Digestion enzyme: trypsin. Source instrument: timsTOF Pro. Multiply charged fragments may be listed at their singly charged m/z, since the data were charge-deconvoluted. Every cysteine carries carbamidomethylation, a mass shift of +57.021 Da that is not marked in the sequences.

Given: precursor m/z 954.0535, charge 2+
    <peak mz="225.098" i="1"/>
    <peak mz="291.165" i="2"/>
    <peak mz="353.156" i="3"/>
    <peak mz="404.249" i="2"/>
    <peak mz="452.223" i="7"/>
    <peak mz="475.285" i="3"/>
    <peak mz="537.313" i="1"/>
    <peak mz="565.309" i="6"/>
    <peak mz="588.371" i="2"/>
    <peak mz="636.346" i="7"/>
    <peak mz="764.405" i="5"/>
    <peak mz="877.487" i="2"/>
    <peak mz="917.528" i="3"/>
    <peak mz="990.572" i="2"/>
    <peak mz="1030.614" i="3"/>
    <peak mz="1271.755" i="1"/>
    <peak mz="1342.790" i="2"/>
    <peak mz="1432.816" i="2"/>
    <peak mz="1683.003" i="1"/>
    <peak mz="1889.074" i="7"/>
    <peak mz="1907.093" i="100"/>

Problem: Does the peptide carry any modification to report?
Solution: None.

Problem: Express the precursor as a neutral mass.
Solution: It comes to 1906.092 Da, via (m/z − 1.00728) × 2.

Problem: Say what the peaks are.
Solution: [(225.098, "b2"), (291.165, "y3"), (353.156, "b3"), (404.249, "y4"), (452.223, "b4"), (475.285, "y5"), (537.313, "a5"), (565.309, "b5"), (588.371, "y6"), (636.346, "b6"), (764.405, "b7"), (877.487, "b8"), (917.528, "y9"), (990.572, "b9"), (1030.614, "y10"), (1271.755, "y12"), (1342.790, "y13"), (1432.816, "b13"), (1683.003, "y16"), (1907.093, "prec")]

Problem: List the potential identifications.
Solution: SHQVLAQLLDTLLAIGSK
Posterior probability: 99%
Competing matches: none in contention

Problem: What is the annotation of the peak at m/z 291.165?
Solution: mz=291.165; ion=y3; description=the last 3 residues (GSK), charge 1+